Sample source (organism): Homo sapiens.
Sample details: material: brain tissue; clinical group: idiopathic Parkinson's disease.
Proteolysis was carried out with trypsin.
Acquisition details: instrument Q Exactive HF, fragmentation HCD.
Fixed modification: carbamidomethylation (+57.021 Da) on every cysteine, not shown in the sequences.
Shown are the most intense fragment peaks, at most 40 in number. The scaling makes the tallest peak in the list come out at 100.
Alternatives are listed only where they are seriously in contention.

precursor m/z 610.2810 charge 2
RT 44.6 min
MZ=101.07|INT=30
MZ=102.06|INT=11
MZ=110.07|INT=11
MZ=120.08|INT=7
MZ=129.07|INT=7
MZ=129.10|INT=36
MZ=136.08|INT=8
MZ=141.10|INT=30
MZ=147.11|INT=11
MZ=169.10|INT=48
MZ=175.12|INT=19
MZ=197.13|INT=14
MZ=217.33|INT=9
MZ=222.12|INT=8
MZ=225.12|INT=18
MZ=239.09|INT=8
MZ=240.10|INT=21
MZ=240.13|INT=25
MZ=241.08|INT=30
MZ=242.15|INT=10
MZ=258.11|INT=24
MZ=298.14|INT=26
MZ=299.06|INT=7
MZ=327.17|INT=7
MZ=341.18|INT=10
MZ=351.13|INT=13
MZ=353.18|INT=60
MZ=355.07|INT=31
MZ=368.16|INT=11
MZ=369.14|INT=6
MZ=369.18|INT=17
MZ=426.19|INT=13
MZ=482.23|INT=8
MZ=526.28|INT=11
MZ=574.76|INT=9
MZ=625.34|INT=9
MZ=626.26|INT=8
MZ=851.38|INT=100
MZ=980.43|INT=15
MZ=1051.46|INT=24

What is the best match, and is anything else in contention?
APAEPQGCSFR
Est. probability: 99%
Lower-ranked matches: nothing close

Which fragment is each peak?
imm(Q) (101.07), imm(E) (102.06), imm(F) (120.08), a2 (141.10), b2 (169.10), y1 (175.12), b3-18 (222.12), b3 (240.13), int. PAE (298.14), y7^2 (426.19), y10^2 (574.76), y7 (851.38), y8 (980.43), y9 (1051.46)

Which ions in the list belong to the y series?
y1, y7, y8, y9 and y10.

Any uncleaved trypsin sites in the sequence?
Missed cleavages: none.

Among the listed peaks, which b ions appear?
b2 and b3.